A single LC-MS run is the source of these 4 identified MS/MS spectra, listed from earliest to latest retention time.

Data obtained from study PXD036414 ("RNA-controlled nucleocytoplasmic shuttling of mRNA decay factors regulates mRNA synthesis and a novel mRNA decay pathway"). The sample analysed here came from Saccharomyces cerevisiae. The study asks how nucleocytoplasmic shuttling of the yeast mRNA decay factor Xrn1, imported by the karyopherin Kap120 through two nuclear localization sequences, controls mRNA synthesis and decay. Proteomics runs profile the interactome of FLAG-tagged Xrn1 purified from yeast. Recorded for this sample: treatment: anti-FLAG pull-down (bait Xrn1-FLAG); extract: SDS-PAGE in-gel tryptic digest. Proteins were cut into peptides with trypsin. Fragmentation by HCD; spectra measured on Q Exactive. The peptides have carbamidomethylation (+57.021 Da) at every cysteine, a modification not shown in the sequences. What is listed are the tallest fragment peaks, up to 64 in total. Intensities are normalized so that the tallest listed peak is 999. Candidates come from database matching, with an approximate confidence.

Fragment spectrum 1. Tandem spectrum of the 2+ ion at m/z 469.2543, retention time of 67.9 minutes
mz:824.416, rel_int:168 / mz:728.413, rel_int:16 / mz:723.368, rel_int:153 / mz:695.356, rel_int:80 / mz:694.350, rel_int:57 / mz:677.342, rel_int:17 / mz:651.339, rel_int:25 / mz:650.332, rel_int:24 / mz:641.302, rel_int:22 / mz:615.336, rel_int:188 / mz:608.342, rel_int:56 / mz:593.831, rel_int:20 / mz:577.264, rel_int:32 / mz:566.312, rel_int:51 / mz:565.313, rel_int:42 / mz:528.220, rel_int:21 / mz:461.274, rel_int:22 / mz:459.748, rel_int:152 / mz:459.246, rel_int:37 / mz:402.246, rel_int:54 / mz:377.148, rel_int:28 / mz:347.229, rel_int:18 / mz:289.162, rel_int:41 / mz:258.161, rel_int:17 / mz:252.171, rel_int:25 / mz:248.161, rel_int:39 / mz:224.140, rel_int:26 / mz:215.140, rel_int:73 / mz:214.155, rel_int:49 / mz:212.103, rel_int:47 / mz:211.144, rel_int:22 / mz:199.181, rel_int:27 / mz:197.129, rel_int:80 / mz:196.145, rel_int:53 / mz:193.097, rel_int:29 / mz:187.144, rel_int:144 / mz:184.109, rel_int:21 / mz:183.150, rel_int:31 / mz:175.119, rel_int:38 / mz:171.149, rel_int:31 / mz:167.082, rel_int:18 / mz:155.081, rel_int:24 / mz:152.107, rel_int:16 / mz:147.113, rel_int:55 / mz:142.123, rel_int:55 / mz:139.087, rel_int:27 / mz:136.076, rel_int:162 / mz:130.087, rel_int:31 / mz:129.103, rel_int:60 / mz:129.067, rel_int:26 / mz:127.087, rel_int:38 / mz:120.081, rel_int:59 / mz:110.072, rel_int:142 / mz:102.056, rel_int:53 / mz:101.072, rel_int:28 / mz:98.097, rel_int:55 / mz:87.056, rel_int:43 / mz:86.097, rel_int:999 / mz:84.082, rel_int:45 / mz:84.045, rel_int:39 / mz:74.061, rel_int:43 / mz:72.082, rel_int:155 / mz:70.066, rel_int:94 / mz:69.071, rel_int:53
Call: ITDFNVTK
P(correct): 99%
Intensity explained: 52% | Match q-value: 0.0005 | Protein: Phenylalanine--tRNA ligase alpha subunit (FRS2, P15625) | Position in protein: 173-180
Peaks accounted for:
mz:824.416, rel_int:168, annotation:y7 / mz:728.413, rel_int:16, annotation:? / mz:723.368, rel_int:153, annotation:y6 / mz:695.356, rel_int:80, annotation:? / mz:694.350, rel_int:57, annotation:? / mz:677.342, rel_int:17, annotation:? / mz:651.339, rel_int:25, annotation:? / mz:650.332, rel_int:24, annotation:? / mz:641.302, rel_int:22, annotation:? / mz:615.336, rel_int:188, annotation:? / mz:608.342, rel_int:56, annotation:y5 / mz:593.831, rel_int:20, annotation:? / mz:577.264, rel_int:32, annotation:? / mz:566.312, rel_int:51, annotation:? / mz:565.313, rel_int:42, annotation:? / mz:528.220, rel_int:21, annotation:? / mz:461.274, rel_int:22, annotation:y4 / mz:459.748, rel_int:152, annotation:? / mz:459.246, rel_int:37, annotation:? / mz:402.246, rel_int:54, annotation:? / mz:377.148, rel_int:28, annotation:internal-DFN / mz:347.229, rel_int:18, annotation:y3 / mz:289.162, rel_int:41, annotation:? / mz:258.161, rel_int:17, annotation:? / mz:252.171, rel_int:25, annotation:? / mz:248.161, rel_int:39, annotation:y2 / mz:224.140, rel_int:26, annotation:? / mz:215.140, rel_int:73, annotation:b2 / mz:214.155, rel_int:49, annotation:? / mz:212.103, rel_int:47, annotation:? / mz:211.144, rel_int:22, annotation:? / mz:199.181, rel_int:27, annotation:? / mz:197.129, rel_int:80, annotation:b2-H2O / mz:196.145, rel_int:53, annotation:? / mz:193.097, rel_int:29, annotation:? / mz:187.144, rel_int:144, annotation:a2 / mz:184.109, rel_int:21, annotation:? / mz:183.150, rel_int:31, annotation:? / mz:175.119, rel_int:38, annotation:? / mz:171.149, rel_int:31, annotation:? / mz:167.082, rel_int:18, annotation:? / mz:155.081, rel_int:24, annotation:? / mz:152.107, rel_int:16, annotation:? / mz:147.113, rel_int:55, annotation:y1 / mz:142.123, rel_int:55, annotation:? / mz:139.087, rel_int:27, annotation:? / mz:136.076, rel_int:162, annotation:? / mz:130.087, rel_int:31, annotation:y1-NH3 / mz:129.103, rel_int:60, annotation:y1-H2O / mz:129.067, rel_int:26, annotation:? / mz:127.087, rel_int:38, annotation:? / mz:120.081, rel_int:59, annotation:immonium F / mz:110.072, rel_int:142, annotation:? / mz:102.056, rel_int:53, annotation:? / mz:101.072, rel_int:28, annotation:? / mz:98.097, rel_int:55, annotation:? / mz:87.056, rel_int:43, annotation:immonium N / mz:86.097, rel_int:999, annotation:immonium L/I / mz:84.082, rel_int:45, annotation:immonium K-NH3 / mz:84.045, rel_int:39, annotation:? / mz:74.061, rel_int:43, annotation:immonium T / mz:72.082, rel_int:155, annotation:immonium V / mz:70.066, rel_int:94, annotation:? / mz:69.071, rel_int:53, annotation:?

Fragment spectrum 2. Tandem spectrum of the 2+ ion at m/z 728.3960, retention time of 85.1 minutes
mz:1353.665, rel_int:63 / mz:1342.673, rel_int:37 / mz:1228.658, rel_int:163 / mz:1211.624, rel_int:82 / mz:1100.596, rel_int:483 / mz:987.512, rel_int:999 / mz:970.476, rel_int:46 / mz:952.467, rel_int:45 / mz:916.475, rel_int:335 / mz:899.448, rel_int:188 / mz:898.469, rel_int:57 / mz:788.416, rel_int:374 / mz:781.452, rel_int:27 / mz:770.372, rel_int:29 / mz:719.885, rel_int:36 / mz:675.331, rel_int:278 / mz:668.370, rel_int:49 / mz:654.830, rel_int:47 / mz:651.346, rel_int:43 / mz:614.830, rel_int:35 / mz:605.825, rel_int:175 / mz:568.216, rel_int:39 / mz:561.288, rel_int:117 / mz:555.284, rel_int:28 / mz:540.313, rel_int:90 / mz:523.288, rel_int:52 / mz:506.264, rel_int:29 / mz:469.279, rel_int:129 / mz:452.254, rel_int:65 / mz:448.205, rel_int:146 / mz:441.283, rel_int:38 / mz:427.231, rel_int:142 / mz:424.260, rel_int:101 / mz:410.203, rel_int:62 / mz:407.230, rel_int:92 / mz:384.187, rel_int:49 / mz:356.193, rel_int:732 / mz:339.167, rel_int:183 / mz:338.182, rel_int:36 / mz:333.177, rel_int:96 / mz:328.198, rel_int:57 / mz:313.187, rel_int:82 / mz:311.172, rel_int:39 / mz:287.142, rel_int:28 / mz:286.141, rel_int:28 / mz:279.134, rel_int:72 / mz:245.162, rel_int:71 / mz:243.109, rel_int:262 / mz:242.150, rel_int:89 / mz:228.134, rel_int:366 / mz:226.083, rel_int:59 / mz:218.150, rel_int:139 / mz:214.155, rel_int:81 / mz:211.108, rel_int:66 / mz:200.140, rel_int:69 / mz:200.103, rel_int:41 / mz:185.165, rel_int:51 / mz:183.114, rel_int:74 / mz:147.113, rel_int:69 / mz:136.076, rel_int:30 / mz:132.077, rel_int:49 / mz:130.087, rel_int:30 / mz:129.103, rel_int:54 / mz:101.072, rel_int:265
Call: INQLAQLNLDDAK
P(correct): 99%
Intensity explained: 86% | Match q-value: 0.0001 | Protein: Periodic tryptophan protein 1 (PWP1, P21304) | Position in protein: 30-42
Peaks accounted for:
mz:1353.665, rel_int:63, annotation:? / mz:1342.673, rel_int:37, annotation:? / mz:1228.658, rel_int:163, annotation:y11 / mz:1211.624, rel_int:82, annotation:y11-NH3 / mz:1100.596, rel_int:483, annotation:y10 / mz:987.512, rel_int:999, annotation:y9 / mz:970.476, rel_int:46, annotation:y9-NH3 / mz:952.467, rel_int:45, annotation:? / mz:916.475, rel_int:335, annotation:y8 / mz:899.448, rel_int:188, annotation:y8-NH3 / mz:898.469, rel_int:57, annotation:y8-H2O / mz:788.416, rel_int:374, annotation:y7 / mz:781.452, rel_int:27, annotation:b7 / mz:770.372, rel_int:29, annotation:? / mz:719.885, rel_int:36, annotation:precursor-NH3++ / mz:675.331, rel_int:278, annotation:y6 / mz:668.370, rel_int:49, annotation:b6 / mz:654.830, rel_int:47, annotation:? / mz:651.346, rel_int:43, annotation:b6-NH3 / mz:614.830, rel_int:35, annotation:y11++ / mz:605.825, rel_int:175, annotation:y11-H2O++ / mz:568.216, rel_int:39, annotation:? / mz:561.288, rel_int:117, annotation:y5 / mz:555.284, rel_int:28, annotation:? / mz:540.313, rel_int:90, annotation:b5 / mz:523.288, rel_int:52, annotation:b5-NH3 / mz:506.264, rel_int:29, annotation:? / mz:469.279, rel_int:129, annotation:b4 / mz:452.254, rel_int:65, annotation:b4-NH3 / mz:448.205, rel_int:146, annotation:y4 / mz:441.283, rel_int:38, annotation:a4 / mz:427.231, rel_int:142, annotation:internal-NQLA / mz:424.260, rel_int:101, annotation:? / mz:410.203, rel_int:62, annotation:? / mz:407.230, rel_int:92, annotation:? / mz:384.187, rel_int:49, annotation:? / mz:356.193, rel_int:732, annotation:b3 / mz:339.167, rel_int:183, annotation:b3-NH3 / mz:338.182, rel_int:36, annotation:b3-H2O / mz:333.177, rel_int:96, annotation:y3 / mz:328.198, rel_int:57, annotation:a3 / mz:313.187, rel_int:82, annotation:internal-QLA / mz:311.172, rel_int:39, annotation:? / mz:287.142, rel_int:28, annotation:? / mz:286.141, rel_int:28, annotation:? / mz:279.134, rel_int:72, annotation:? / mz:245.162, rel_int:71, annotation:? / mz:243.109, rel_int:262, annotation:internal-NQ / mz:242.150, rel_int:89, annotation:internal-QL / mz:228.134, rel_int:366, annotation:b2 / mz:226.083, rel_int:59, annotation:? / mz:218.150, rel_int:139, annotation:y2 / mz:214.155, rel_int:81, annotation:internal-QL-CO / mz:211.108, rel_int:66, annotation:b2-NH3 / mz:200.140, rel_int:69, annotation:a2 / mz:200.103, rel_int:41, annotation:internal-AQ / mz:185.165, rel_int:51, annotation:? / mz:183.114, rel_int:74, annotation:? / mz:147.113, rel_int:69, annotation:y1 / mz:136.076, rel_int:30, annotation:? / mz:132.077, rel_int:49, annotation:? / mz:130.087, rel_int:30, annotation:y1-NH3 / mz:129.103, rel_int:54, annotation:y1-H2O / mz:101.072, rel_int:265, annotation:immonium Q

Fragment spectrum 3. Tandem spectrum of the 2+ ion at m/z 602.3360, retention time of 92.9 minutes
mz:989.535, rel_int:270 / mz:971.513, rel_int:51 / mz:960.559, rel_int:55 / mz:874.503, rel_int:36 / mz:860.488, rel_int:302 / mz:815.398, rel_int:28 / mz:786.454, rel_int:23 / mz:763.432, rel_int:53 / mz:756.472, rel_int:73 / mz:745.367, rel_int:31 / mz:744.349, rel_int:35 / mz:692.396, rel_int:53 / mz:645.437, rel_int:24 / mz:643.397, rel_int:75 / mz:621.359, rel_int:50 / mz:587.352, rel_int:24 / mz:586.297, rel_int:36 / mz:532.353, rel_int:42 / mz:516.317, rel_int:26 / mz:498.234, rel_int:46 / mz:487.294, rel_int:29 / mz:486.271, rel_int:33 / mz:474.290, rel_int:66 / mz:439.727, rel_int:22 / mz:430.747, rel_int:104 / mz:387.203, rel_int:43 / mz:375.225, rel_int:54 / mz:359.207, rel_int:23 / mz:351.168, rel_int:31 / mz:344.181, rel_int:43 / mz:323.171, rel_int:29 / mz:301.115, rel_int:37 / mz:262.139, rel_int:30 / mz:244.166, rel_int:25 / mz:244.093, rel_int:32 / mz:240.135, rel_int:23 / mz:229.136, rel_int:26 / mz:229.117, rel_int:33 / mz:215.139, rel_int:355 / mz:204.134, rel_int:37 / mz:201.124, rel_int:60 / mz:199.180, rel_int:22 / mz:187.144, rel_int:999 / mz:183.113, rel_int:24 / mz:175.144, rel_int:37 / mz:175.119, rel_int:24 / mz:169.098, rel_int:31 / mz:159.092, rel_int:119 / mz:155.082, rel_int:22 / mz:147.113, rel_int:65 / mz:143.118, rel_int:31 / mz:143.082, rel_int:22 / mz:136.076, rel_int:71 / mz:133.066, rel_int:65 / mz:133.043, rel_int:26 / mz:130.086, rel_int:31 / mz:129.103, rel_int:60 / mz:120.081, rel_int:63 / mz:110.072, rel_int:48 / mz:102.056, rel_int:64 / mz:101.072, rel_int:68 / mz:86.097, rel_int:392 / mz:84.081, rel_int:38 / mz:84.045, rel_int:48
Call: TIEPAAFVLDK
P(correct): 99%
Intensity explained: 71% | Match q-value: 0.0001 | Protein: Translation initiation factor eIF2B subunit epsilon (GCD6, P32501) | Position in protein: 179-189
Peaks accounted for:
mz:989.535, rel_int:270, annotation:y9 / mz:971.513, rel_int:51, annotation:y9-H2O / mz:960.559, rel_int:55, annotation:? / mz:874.503, rel_int:36, annotation:? / mz:860.488, rel_int:302, annotation:y8 / mz:815.398, rel_int:28, annotation:? / mz:786.454, rel_int:23, annotation:? / mz:763.432, rel_int:53, annotation:y7 / mz:756.472, rel_int:73, annotation:? / mz:745.367, rel_int:31, annotation:? / mz:744.349, rel_int:35, annotation:? / mz:692.396, rel_int:53, annotation:y6 / mz:645.437, rel_int:24, annotation:? / mz:643.397, rel_int:75, annotation:? / mz:621.359, rel_int:50, annotation:y5 / mz:587.352, rel_int:24, annotation:? / mz:586.297, rel_int:36, annotation:? / mz:532.353, rel_int:42, annotation:? / mz:516.317, rel_int:26, annotation:? / mz:498.234, rel_int:46, annotation:? / mz:487.294, rel_int:29, annotation:? / mz:486.271, rel_int:33, annotation:internal-PAAFV / mz:474.290, rel_int:66, annotation:y4 / mz:439.727, rel_int:22, annotation:? / mz:430.747, rel_int:104, annotation:y8++ / mz:387.203, rel_int:43, annotation:internal-PAAF / mz:375.225, rel_int:54, annotation:y3 / mz:359.207, rel_int:23, annotation:? / mz:351.168, rel_int:31, annotation:? / mz:344.181, rel_int:43, annotation:b3 / mz:323.171, rel_int:29, annotation:? / mz:301.115, rel_int:37, annotation:? / mz:262.139, rel_int:30, annotation:y2 / mz:244.166, rel_int:25, annotation:? / mz:244.093, rel_int:32, annotation:? / mz:240.135, rel_int:23, annotation:internal-PAA / mz:229.136, rel_int:26, annotation:? / mz:229.117, rel_int:33, annotation:internal-LD / mz:215.139, rel_int:355, annotation:b2 / mz:204.134, rel_int:37, annotation:? / mz:201.124, rel_int:60, annotation:internal-LD-CO / mz:199.180, rel_int:22, annotation:? / mz:187.144, rel_int:999, annotation:a2 / mz:183.113, rel_int:24, annotation:? / mz:175.144, rel_int:37, annotation:? / mz:175.119, rel_int:24, annotation:? / mz:169.098, rel_int:31, annotation:internal-PA / mz:159.092, rel_int:119, annotation:? / mz:155.082, rel_int:22, annotation:? / mz:147.113, rel_int:65, annotation:y1 / mz:143.118, rel_int:31, annotation:? / mz:143.082, rel_int:22, annotation:internal-AA / mz:136.076, rel_int:71, annotation:? / mz:133.066, rel_int:65, annotation:? / mz:133.043, rel_int:26, annotation:? / mz:130.086, rel_int:31, annotation:y1-NH3 / mz:129.103, rel_int:60, annotation:y1-H2O / mz:120.081, rel_int:63, annotation:immonium F / mz:110.072, rel_int:48, annotation:? / mz:102.056, rel_int:64, annotation:immonium E / mz:101.072, rel_int:68, annotation:? / mz:86.097, rel_int:392, annotation:immonium L/I / mz:84.081, rel_int:38, annotation:immonium K-NH3 / mz:84.045, rel_int:48, annotation:immonium E-H2O

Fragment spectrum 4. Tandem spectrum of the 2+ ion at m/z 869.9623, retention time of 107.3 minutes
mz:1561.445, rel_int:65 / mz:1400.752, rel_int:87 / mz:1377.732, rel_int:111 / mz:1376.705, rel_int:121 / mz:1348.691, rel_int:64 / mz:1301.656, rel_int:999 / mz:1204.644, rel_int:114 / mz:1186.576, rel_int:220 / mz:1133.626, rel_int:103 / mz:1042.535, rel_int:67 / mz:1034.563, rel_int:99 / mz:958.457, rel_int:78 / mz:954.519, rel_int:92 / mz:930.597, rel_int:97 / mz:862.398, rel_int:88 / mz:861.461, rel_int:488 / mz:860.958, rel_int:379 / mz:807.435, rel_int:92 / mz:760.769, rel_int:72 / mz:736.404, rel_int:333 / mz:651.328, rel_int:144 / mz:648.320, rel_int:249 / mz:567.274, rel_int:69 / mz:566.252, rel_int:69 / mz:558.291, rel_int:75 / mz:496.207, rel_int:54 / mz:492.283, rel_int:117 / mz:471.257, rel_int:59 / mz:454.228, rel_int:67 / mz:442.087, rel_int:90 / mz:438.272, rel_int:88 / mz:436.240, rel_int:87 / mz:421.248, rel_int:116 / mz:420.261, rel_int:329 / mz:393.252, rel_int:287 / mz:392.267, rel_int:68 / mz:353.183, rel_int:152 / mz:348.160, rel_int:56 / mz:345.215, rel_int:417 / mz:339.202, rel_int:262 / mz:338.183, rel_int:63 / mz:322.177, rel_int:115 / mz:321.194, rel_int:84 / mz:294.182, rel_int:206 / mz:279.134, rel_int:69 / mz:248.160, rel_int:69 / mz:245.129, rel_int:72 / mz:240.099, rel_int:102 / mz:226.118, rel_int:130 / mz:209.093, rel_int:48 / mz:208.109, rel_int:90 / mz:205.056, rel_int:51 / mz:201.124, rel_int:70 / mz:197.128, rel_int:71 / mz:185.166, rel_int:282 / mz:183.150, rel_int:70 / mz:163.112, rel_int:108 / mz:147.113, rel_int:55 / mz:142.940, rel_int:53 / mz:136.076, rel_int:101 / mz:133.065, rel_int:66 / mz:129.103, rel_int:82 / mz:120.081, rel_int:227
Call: QPLVPYSFAPFFPTK
P(correct): 99%
Intensity explained: 60% | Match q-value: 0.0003 | Protein: Protein translocation protein SEC63 (SEC63, P14906) | Position in protein: 494-508
Peaks accounted for:
mz:1561.445, rel_int:65, annotation:? / mz:1400.752, rel_int:87, annotation:? / mz:1377.732, rel_int:111, annotation:? / mz:1376.705, rel_int:121, annotation:b12-H2O / mz:1348.691, rel_int:64, annotation:? / mz:1301.656, rel_int:999, annotation:y11 / mz:1204.644, rel_int:114, annotation:? / mz:1186.576, rel_int:220, annotation:y10-H2O / mz:1133.626, rel_int:103, annotation:? / mz:1042.535, rel_int:67, annotation:? / mz:1034.563, rel_int:99, annotation:? / mz:958.457, rel_int:78, annotation:? / mz:954.519, rel_int:92, annotation:y8 / mz:930.597, rel_int:97, annotation:? / mz:862.398, rel_int:88, annotation:? / mz:861.461, rel_int:488, annotation:precursor-NH3++ / mz:860.958, rel_int:379, annotation:precursor-H2O++ / mz:807.435, rel_int:92, annotation:y7 / mz:760.769, rel_int:72, annotation:? / mz:736.404, rel_int:333, annotation:y6 / mz:651.328, rel_int:144, annotation:y11++ / mz:648.320, rel_int:249, annotation:? / mz:567.274, rel_int:69, annotation:? / mz:566.252, rel_int:69, annotation:? / mz:558.291, rel_int:75, annotation:? / mz:496.207, rel_int:54, annotation:? / mz:492.283, rel_int:117, annotation:y4 / mz:471.257, rel_int:59, annotation:? / mz:454.228, rel_int:67, annotation:? / mz:442.087, rel_int:90, annotation:? / mz:438.272, rel_int:88, annotation:b4 / mz:436.240, rel_int:87, annotation:? / mz:421.248, rel_int:116, annotation:b4-NH3 / mz:420.261, rel_int:329, annotation:b4-H2O / mz:393.252, rel_int:287, annotation:? / mz:392.267, rel_int:68, annotation:? / mz:353.183, rel_int:152, annotation:? / mz:348.160, rel_int:56, annotation:? / mz:345.215, rel_int:417, annotation:y3 / mz:339.202, rel_int:262, annotation:b3 / mz:338.183, rel_int:63, annotation:? / mz:322.177, rel_int:115, annotation:b3-NH3 / mz:321.194, rel_int:84, annotation:b3-H2O / mz:294.182, rel_int:206, annotation:? / mz:279.134, rel_int:69, annotation:? / mz:248.160, rel_int:69, annotation:y2 / mz:245.129, rel_int:72, annotation:internal-PF / mz:240.099, rel_int:102, annotation:? / mz:226.118, rel_int:130, annotation:b2 / mz:209.093, rel_int:48, annotation:b2-NH3 / mz:208.109, rel_int:90, annotation:b2-H2O / mz:205.056, rel_int:51, annotation:? / mz:201.124, rel_int:70, annotation:? / mz:197.128, rel_int:71, annotation:internal-VP / mz:185.166, rel_int:282, annotation:? / mz:183.150, rel_int:70, annotation:? / mz:163.112, rel_int:108, annotation:? / mz:147.113, rel_int:55, annotation:y1 / mz:142.940, rel_int:53, annotation:? / mz:136.076, rel_int:101, annotation:immonium Y / mz:133.065, rel_int:66, annotation:? / mz:129.103, rel_int:82, annotation:y1-H2O / mz:120.081, rel_int:227, annotation:immonium F